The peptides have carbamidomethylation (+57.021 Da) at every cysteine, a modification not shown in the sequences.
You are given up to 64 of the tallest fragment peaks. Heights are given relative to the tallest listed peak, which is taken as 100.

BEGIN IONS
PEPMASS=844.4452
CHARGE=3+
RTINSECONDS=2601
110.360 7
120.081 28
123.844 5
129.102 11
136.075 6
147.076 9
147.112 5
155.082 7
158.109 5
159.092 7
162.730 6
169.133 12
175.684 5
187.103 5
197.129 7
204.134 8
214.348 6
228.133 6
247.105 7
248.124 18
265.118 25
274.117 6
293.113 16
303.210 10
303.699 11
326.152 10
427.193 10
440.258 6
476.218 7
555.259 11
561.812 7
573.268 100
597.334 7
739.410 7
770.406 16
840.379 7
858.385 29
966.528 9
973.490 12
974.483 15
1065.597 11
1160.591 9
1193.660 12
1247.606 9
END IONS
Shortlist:
* KAVQGGGATPVVGAVQGPVPGMPPMTQ	good, 90%
Mods: none; Chemical formula: C110H183N31O33S2; Mass error: +4.0 ppm; Share of listed intensity explained: 55%; Source protein: U1 small nuclear ribonucleoprotein A (SNRPA, P09012); Residues: 123-149; Taxon: Homo sapiens; Precursor neutral mass: 2530.314 Da; Residues the ladder does not order: K1-T9, P10-V11, V15-G17, P18-V19, P20-M22, P24-M25
Fragment assignments: y5 = 573.268, y8 = 858.385, y2 = 248.124, b9 = 770.406, internal PV-CO = 169.133, b14 = 1193.660, b12 = 1065.597, y5-H2O = 555.259, internal MPP = 326.152, b11 = 966.528, y1 = 147.076, internal GP = 155.082, b14++ = 597.334, internal PV = 197.129, y8-H2O = 840.379, y4 = 476.218, b13++ = 561.812, b17++ = 739.410, internal VQ = 228.133

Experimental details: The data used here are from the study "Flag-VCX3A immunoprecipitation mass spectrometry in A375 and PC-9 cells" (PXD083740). The sample under study is from Homo sapiens. Recorded for this sample: material: nuclear extract; genotype: doxycycline-inducible 3xFlag-VCX3A; extract: anti-Flag immunoprecipitate. Proteolytic enzyme: trypsin. Measured on Q Exactive HF (HCD).